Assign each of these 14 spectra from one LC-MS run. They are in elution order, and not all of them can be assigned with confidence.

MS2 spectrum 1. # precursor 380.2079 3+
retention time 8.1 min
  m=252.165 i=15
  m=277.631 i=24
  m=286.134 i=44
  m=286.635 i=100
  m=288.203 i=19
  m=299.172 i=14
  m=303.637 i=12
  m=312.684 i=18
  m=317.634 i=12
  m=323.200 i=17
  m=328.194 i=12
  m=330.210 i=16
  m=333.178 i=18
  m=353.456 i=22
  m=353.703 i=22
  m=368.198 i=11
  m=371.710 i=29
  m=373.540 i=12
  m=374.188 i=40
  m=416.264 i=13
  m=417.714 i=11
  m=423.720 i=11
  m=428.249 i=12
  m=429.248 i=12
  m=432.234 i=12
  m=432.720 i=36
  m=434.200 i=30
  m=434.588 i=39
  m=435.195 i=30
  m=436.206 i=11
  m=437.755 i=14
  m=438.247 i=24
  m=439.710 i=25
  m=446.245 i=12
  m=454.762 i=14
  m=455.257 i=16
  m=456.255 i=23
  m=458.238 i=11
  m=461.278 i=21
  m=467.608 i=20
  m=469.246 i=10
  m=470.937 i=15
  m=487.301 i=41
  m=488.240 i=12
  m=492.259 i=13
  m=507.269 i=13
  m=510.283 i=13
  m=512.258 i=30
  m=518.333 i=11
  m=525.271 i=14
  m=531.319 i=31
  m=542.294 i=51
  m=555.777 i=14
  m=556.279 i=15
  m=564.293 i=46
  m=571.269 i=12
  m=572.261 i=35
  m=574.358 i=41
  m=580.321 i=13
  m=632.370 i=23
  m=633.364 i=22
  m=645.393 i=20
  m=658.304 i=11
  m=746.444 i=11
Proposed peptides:
1. TEYIDNKKK (0.90)
Mass error: -1.0 ppm
Matched peaks:
632.37,y5
454.76,y7++
446.25,y7-NH3++
510.28,y8-H2O++
488.24,b8-NH3++

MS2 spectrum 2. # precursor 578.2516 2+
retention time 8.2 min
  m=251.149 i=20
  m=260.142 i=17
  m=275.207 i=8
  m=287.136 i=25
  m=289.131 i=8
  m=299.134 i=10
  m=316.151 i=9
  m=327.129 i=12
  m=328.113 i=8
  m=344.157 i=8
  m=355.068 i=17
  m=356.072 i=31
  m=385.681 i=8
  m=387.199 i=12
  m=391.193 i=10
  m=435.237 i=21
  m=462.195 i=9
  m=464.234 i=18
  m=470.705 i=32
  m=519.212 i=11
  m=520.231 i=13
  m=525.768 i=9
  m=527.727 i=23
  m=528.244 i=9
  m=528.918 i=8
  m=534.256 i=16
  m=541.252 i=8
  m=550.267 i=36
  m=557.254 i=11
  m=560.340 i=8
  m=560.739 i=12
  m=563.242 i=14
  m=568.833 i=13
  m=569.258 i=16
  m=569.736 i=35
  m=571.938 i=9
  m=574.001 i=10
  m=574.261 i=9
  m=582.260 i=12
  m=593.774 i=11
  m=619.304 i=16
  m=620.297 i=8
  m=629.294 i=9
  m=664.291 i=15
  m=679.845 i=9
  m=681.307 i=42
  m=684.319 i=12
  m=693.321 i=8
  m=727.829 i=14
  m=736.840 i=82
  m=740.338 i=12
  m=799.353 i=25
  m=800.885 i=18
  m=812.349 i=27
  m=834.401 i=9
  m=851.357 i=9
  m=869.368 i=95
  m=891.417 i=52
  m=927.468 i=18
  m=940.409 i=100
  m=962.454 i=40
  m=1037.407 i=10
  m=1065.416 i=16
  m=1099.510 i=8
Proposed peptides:
1. TNAGMMDC[+57.0215]KK (0.99)
Mass error: +0.4 ppm; Species: Myxococcus xanthus
Matched peaks:
275.21,y2
435.24,y3
550.27,y4
681.31,y5
812.35,y6
869.37,y7
940.41,y8
470.71,y8++
527.73,y9++
287.14,b3
344.16,b4
664.29,y5-NH3
851.36,y7-H2O
462.20,y8-NH3++
1037.41,y9-NH3
519.21,y9-NH3++
327.13,b4-NH3
569.74,prec-NH3++
289.13,int(C[+57.0215]K)

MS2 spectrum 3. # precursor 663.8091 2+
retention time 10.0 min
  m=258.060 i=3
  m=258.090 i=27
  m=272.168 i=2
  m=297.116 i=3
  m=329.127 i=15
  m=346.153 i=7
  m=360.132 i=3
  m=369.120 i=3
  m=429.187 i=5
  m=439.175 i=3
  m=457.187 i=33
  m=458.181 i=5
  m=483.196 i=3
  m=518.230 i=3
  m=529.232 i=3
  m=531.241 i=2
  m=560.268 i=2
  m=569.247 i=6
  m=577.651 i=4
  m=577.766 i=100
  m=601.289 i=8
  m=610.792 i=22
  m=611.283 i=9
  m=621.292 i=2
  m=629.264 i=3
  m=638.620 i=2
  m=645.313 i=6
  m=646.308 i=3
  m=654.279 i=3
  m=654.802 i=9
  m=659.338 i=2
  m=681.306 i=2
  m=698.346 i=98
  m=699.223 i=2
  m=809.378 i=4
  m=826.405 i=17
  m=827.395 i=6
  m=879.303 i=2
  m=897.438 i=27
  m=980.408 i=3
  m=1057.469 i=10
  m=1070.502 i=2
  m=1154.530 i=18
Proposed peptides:
1. ATPC[+57.0215]AQPPEEAR (0.99)
Mass error: +0.2 ppm; Species: Myxococcus xanthus
Matched peaks:
601.29,y5
698.35,y6
826.41,y7
897.44,y8
1057.47,y9
529.23,y9++
1154.53,y10
577.77,y10++
629.26,b6
809.38,y7-NH3
569.25,y10-NH3++
483.20,b5-H2O
654.80,prec-H2O++
258.09,int(PC[+57.0215])
329.13,int(PC[+57.0215]A)
360.13,int(C[+57.0215]AQ)
457.19,int(PC[+57.0215]AQ)

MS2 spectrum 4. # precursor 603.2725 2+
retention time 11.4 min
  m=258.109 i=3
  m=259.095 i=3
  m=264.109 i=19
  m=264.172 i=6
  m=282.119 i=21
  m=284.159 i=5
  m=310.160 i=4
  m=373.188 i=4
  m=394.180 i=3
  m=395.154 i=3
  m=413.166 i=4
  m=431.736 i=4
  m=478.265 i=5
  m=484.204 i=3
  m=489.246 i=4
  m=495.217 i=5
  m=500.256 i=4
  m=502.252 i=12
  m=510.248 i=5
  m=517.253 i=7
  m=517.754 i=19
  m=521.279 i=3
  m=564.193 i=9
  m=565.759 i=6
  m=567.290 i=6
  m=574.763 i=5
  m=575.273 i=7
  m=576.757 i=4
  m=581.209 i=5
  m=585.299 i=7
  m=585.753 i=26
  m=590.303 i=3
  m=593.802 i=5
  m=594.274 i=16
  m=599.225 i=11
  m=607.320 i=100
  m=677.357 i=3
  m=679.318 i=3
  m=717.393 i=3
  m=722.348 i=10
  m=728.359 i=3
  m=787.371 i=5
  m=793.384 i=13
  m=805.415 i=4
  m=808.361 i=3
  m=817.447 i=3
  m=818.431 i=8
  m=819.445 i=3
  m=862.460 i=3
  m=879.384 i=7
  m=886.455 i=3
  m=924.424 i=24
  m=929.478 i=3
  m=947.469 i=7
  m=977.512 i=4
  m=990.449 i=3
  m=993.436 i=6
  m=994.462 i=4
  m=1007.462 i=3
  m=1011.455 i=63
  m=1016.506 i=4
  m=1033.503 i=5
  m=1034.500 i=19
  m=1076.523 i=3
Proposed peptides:
1. GHSMADPATYR (0.99)
Mass error: +0.8 ppm; Species: Myxococcus xanthus
Matched peaks:
607.32,y5
722.35,y6
793.38,y7
924.42,y8
1011.46,y9
574.76,y10++
282.12,b3
413.17,b4
484.20,b5
599.23,b6
993.44,y9-H2O
565.76,y10-H2O++
264.11,b3-H2O
395.15,b4-H2O
581.21,b6-H2O
594.27,prec-H2O++

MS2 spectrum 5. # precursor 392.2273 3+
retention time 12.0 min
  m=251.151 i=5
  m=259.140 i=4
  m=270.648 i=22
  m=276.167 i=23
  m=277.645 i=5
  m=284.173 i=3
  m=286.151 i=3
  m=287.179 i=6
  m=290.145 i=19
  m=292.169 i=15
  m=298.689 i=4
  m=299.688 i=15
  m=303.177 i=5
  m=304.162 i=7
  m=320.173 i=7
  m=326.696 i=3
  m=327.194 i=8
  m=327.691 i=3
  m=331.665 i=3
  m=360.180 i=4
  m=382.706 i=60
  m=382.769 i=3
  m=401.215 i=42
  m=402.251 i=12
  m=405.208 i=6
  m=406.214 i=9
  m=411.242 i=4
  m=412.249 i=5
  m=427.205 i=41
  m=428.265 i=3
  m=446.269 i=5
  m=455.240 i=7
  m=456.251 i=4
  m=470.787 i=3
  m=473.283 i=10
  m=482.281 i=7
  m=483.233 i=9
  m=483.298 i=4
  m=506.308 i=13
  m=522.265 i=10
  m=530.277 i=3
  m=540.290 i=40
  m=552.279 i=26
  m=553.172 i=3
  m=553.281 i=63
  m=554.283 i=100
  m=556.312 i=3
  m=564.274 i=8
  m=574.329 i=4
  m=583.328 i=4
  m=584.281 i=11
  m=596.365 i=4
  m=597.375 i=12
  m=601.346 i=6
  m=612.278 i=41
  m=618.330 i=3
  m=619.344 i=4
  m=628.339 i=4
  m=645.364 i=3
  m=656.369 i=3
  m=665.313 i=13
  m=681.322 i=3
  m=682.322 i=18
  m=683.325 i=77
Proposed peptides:
1. YARPITAVQR (0.90)
Mass error: -1.5 ppm
Matched peaks:
303.18,y2
402.25,y3
473.28,y4
574.33,y5
470.79,y8++
506.31,y9++
601.35,b5
286.15,y2-NH3
456.25,y4-NH3
556.31,y5-H2O
583.33,b5-H2O
292.17,b5-H2O++
Another precursor seems to contribute: RYYEYPER, 3+, precursor 392.52. Ions: y2 304.16, b2 320.17, y3 401.22, b3 483.23, y4 564.27, b4 612.28

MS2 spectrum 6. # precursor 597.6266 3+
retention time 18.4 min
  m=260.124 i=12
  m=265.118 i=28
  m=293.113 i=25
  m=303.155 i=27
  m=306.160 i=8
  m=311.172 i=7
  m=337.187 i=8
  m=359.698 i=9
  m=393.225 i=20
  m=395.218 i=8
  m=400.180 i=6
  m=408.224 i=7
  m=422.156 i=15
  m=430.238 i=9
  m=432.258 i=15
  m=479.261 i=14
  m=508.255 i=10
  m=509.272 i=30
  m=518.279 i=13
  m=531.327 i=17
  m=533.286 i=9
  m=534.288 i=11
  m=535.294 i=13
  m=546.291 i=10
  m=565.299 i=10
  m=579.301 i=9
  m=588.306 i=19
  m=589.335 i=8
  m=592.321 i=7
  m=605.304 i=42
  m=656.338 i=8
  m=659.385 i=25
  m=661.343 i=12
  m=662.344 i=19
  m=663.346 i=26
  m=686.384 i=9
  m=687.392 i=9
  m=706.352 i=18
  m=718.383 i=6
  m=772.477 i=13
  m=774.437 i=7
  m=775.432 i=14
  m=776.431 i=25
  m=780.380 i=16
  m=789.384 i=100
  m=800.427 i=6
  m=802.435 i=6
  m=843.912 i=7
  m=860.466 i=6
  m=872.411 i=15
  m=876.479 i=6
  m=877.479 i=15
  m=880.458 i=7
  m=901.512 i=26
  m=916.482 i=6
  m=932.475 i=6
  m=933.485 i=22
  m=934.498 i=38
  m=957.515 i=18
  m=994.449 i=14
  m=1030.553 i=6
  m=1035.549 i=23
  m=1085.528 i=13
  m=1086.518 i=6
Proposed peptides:
1. NVGVRVEDTDTPDAFR (0.90)
Mass error: -0.8 ppm
Matched peaks:
393.23,y3
508.26,y4
605.30,y5
303.16,y5++
706.35,y6
789.38,y14++
1085.53,b10
780.38,y14-H2O++

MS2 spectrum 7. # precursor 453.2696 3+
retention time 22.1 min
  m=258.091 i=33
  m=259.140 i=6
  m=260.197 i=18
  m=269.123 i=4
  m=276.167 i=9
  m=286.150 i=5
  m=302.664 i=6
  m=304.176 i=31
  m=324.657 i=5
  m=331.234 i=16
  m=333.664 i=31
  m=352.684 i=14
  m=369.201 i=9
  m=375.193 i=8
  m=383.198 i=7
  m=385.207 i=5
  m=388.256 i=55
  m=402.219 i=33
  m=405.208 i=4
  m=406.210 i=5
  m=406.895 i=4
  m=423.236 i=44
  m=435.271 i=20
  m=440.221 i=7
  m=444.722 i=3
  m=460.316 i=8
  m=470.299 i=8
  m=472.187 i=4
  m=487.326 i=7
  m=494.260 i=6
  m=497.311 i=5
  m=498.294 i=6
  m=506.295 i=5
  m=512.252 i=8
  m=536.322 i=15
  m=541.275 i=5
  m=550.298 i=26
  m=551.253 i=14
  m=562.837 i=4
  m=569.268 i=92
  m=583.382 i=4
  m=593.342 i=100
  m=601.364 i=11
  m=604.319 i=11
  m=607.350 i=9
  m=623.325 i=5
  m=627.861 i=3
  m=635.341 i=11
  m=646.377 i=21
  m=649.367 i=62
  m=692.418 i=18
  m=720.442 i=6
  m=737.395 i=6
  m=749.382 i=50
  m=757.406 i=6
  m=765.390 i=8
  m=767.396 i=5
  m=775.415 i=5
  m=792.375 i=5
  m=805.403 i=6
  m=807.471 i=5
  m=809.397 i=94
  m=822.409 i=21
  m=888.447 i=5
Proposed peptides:
1. LKVELEGETIVK (0.90)
Mass error: +0.4 ppm; Species: Myxococcus xanthus
Matched peaks:
460.32,y4
646.38,y6
775.42,y7
470.30,b4
583.38,b5
757.41,y7-H2O
550.30,y10-NH3++
Another precursor seems to contribute: ERPEGPVGLFTR, 3+, precursor 453.24. Ions: y2 276.17, b2 286.15, y3 423.24, y4 536.32, b5 569.27, y5 593.34, b7 765.39, b8 822.41

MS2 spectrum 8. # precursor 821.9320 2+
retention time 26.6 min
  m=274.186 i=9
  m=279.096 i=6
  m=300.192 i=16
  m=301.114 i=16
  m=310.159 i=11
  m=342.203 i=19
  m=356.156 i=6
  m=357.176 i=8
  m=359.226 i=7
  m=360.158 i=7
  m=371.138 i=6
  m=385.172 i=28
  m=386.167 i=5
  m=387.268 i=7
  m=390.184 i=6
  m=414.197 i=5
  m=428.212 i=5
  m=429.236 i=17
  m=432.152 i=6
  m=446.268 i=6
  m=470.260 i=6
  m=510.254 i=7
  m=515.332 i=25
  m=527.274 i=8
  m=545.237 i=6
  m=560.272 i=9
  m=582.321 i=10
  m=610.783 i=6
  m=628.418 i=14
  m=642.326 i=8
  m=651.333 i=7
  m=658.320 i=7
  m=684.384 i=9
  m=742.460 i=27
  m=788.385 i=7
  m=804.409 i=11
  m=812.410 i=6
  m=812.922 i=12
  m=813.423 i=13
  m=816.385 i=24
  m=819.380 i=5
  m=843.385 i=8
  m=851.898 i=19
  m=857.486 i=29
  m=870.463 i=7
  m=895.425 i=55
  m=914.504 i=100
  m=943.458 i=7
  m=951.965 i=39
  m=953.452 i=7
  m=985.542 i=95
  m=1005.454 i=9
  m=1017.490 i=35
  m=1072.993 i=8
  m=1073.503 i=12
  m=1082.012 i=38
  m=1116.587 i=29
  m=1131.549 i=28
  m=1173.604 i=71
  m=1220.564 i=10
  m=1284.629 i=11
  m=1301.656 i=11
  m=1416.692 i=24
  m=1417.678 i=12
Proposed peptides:
1. LLDQGMAGDNIGALVR (0.99)
Mass error: -0.8 ppm
Matched peaks:
274.19,y2
387.27,y3
515.33,y5
628.42,y6
742.46,y7
857.49,y8
914.50,y9
985.54,y10
1116.59,y11
1173.60,y12
1301.66,y13
651.33,y13++
1416.69,y14
342.20,b3
470.26,b4
527.27,b5
658.32,b6
1284.63,y13-NH3
642.33,y13-H2O++
510.25,b5-NH3
812.92,prec-H2O++
813.42,prec-NH3++
301.11,int(DQG)
357.18,int(LDQ)
414.20,int(LDQG)
432.15,int(DQGM)

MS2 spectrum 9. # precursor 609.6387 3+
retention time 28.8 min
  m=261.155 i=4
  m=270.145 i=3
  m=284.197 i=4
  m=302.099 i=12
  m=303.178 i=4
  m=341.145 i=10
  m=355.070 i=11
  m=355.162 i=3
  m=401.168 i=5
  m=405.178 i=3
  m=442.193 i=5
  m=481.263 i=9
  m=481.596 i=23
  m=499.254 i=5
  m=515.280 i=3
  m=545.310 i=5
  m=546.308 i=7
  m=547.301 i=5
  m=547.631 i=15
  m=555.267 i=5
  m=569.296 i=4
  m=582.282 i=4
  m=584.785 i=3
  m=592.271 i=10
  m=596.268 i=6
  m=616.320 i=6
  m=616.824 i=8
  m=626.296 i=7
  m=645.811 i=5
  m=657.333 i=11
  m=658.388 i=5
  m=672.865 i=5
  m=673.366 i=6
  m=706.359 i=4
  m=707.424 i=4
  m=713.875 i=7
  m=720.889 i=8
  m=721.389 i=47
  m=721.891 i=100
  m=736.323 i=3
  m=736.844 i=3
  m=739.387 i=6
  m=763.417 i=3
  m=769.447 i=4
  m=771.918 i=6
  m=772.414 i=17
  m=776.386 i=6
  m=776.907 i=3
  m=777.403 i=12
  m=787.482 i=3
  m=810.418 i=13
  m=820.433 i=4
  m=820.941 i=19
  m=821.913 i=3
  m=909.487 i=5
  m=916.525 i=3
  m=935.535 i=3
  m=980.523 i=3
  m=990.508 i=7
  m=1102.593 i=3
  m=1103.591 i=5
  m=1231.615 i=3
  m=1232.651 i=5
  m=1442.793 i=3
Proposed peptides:
1. GDEVLGFEAVALAHDGAR (0.99)
Mass error: -0.9 ppm; Species: Myxococcus xanthus
Matched peaks:
303.18,y3
555.27,y5
626.30,y6
739.39,y7
810.42,y8
909.49,y9
980.52,y10
657.33,y13++
713.88,y14++
763.42,y15++
302.10,b3
401.17,b4

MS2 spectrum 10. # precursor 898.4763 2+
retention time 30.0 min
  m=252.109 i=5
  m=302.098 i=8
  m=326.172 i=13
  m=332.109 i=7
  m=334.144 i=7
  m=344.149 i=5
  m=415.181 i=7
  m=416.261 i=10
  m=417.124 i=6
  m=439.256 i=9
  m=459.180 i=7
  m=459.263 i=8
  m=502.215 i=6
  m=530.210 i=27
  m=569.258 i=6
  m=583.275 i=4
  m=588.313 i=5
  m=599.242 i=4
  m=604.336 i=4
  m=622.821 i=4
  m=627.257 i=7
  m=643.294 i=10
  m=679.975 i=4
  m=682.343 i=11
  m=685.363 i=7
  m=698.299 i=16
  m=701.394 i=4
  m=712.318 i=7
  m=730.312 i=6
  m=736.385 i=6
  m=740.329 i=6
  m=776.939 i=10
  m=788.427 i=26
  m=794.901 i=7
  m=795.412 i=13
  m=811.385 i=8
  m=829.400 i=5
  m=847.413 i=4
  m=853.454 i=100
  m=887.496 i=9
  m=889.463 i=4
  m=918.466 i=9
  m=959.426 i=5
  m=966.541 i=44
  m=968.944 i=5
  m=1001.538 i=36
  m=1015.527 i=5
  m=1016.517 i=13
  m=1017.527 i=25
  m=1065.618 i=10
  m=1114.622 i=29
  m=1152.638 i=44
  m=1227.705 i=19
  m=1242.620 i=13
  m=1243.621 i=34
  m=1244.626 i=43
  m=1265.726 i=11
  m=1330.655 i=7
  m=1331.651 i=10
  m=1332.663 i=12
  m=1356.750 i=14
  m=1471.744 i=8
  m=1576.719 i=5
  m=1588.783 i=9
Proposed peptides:
1. GGEPVELINVSLEGVQR (0.90)
Mass error: -5.3 ppm; Species: Myxococcus xanthus
Matched peaks:
459.26,y4
588.31,y5
701.39,y6
788.43,y7
887.50,y8
1001.54,y9
1114.62,y10
1227.71,y11
1356.75,y12
776.94,y14++
569.26,b6
682.34,b7
326.17,int(EPV)
439.26,int(PVEL)
Another precursor seems to contribute: DIDDAISVLPAGPDGALR, 2+, precursor 897.96. Ions: y4 416.26, b5 530.21, b6 643.29, y7 685.36, b8 829.40, y9 853.45, y10 966.54, y12 1152.64, y13 1265.73

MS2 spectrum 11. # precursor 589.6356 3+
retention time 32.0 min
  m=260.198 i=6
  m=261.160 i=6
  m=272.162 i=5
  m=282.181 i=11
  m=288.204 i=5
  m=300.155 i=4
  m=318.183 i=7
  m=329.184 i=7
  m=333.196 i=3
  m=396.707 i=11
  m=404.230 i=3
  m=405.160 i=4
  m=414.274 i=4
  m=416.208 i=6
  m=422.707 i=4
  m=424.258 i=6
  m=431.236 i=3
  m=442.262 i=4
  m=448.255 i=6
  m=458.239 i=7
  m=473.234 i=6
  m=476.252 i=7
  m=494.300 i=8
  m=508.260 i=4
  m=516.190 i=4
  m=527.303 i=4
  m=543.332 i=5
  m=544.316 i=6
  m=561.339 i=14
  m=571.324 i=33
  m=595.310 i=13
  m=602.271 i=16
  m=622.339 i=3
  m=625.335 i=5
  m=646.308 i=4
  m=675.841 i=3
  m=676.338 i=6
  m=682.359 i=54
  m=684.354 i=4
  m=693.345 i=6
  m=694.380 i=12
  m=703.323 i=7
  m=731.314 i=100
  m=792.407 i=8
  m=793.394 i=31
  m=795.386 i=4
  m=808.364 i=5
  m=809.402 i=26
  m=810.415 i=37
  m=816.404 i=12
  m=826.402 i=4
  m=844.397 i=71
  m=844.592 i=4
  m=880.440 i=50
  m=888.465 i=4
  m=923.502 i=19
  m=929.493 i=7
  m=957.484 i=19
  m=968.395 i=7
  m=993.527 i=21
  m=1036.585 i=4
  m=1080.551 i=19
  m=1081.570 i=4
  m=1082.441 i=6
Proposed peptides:
1. RVC[+57.0215]GEEILQGMSFLK (0.99)
Mass error: -0.3 ppm
Matched peaks:
260.20,y2
494.30,y4
625.34,y5
682.36,y6
810.42,y7
923.50,y8
1036.59,y9
676.34,y12++
416.21,b3
473.23,b4
602.27,b5
731.31,b6
844.40,b7
422.71,b7++
957.48,b8
792.41,y7-H2O
793.39,y7-NH3
396.71,y7-H2O++
703.32,a6
816.40,a7
929.49,a8
261.16,int(FL)

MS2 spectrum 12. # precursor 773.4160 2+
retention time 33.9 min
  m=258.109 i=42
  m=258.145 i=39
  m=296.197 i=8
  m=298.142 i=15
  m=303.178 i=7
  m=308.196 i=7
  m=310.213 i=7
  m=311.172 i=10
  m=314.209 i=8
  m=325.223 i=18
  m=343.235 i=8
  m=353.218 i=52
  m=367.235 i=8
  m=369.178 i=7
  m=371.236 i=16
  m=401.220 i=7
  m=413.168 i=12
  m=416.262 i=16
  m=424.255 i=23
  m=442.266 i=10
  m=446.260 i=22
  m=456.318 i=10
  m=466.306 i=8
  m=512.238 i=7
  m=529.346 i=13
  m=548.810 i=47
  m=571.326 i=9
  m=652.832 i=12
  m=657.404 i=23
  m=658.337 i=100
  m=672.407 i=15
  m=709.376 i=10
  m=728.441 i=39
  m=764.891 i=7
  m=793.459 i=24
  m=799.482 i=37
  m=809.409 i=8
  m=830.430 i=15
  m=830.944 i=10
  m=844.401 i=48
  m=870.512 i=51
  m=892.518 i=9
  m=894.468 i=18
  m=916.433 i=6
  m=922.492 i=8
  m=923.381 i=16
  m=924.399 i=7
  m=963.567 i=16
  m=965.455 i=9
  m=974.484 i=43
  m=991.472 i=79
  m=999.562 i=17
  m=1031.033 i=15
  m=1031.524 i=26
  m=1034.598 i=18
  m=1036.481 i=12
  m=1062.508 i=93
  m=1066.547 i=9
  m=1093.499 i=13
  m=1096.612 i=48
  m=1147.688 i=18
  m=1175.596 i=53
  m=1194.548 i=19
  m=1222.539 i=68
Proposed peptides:
1. GLSILAFADPDAEVK (0.90)
Mass error: +5.7 ppm
Matched peaks:
446.26,y4
658.34,y6
844.40,y8
991.47,y9
1062.51,y10
1175.60,y11
258.15,b3
353.22,b4-H2O
466.31,b5-H2O
764.89,prec-NH3++
296.20,int(LSI-H2O)
314.21,int(LSI)
413.17,int(PDAE)
512.24,int(PDAEV)

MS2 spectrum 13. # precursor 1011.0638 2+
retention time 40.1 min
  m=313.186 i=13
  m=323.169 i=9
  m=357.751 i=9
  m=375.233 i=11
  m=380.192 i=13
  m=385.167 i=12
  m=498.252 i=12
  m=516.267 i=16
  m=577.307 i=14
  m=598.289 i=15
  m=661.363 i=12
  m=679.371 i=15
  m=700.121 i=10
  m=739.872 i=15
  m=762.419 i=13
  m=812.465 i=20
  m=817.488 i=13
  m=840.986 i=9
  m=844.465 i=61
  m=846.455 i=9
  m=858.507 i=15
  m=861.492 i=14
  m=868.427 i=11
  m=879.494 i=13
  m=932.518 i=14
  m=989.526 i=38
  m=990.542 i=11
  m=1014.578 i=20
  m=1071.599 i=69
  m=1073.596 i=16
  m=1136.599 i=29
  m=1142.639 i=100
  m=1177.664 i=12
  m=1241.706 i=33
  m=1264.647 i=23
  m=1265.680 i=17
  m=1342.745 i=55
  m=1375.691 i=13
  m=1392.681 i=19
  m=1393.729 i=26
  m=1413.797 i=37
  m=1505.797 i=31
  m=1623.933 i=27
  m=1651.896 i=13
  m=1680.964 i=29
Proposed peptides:
1. GPSVGPIATVAGGLPAVISAMR (0.90)
Mass error: -0.4 ppm; Species: Myxococcus xanthus
Matched peaks:
577.31,y5
844.47,y8
1014.58,y10
1071.60,y11
1142.64,y12
1241.71,y13
1342.75,y14
1413.80,y15
1623.93,y17
812.47,y17++
1680.96,y18
840.99,y18++
679.37,b8
879.49,b10
1177.66,b14
323.17,b4-H2O
380.19,b5-H2O
661.36,b8-H2O
762.42,b9-H2O
861.49,b10-H2O
932.52,b11-H2O
989.53,b12-H2O

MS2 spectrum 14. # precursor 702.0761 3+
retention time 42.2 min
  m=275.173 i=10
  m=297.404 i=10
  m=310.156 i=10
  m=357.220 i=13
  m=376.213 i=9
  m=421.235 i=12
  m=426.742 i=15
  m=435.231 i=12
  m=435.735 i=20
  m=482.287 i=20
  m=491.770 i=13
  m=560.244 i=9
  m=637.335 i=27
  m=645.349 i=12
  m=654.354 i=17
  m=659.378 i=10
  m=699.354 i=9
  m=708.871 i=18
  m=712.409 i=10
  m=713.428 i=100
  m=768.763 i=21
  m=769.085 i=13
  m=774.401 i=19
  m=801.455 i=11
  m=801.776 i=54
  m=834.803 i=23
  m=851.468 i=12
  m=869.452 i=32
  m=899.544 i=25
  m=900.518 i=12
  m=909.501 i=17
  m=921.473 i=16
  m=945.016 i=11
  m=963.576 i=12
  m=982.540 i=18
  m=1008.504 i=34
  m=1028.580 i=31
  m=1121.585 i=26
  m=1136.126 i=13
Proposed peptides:
1. QAVAANVPVLLESVPSILGAR (0.45)
2. QAVAANVPVLLESVPSLLGAR (0.45)
Mass alone cannot separate the I and L versions.
Matched peaks (first sequence):
713.43,y7
357.22,y7++
899.54,y9
1028.58,y10
654.35,b7
963.58,b10
637.34,b7-NH3

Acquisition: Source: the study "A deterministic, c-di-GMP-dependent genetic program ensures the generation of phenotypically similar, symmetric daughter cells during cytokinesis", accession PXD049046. The sample was taken from Myxococcus xanthus. Conditions of this sample: material: cells; treatment: biotin 100 µM and cephalexin 35 µg/ml; time: 4 h; medium: 1% CTT liquid medium; extract: streptavidin enrichment of biotinylated proteins, on-bead tryptic digest. Peptides were produced with trypsin as the protease. Run on Orbitrap Exploris 480, fragmented with HCD.